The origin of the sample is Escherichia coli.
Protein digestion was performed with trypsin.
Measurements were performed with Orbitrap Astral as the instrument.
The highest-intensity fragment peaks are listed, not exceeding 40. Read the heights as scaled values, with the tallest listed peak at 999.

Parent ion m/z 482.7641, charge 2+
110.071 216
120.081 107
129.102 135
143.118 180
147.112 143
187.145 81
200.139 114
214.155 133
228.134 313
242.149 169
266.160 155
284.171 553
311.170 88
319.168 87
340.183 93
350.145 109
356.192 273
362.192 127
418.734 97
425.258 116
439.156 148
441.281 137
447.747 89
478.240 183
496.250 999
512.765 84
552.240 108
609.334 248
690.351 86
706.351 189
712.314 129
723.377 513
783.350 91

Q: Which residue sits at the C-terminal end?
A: The residue is lysine (K).

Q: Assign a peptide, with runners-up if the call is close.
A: AGINIPDHK (99%)

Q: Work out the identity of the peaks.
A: H immonium = 110.071 | y1-H2O = 129.102 | y1 = 147.112 | int IN-CO = 200.139 | a3 = 214.155 | int IN = 228.134 | b3 = 242.149 | y2-H2O = 266.160 | y2 = 284.171 | int PDH = 350.145 | b4 = 356.192 | y6(2+) = 362.192 | y7(2+) = 418.734 | y4-H2O = 478.240 | y4 = 496.250 | y5 = 609.334 | y6-NH3 = 706.351 | y6 = 723.377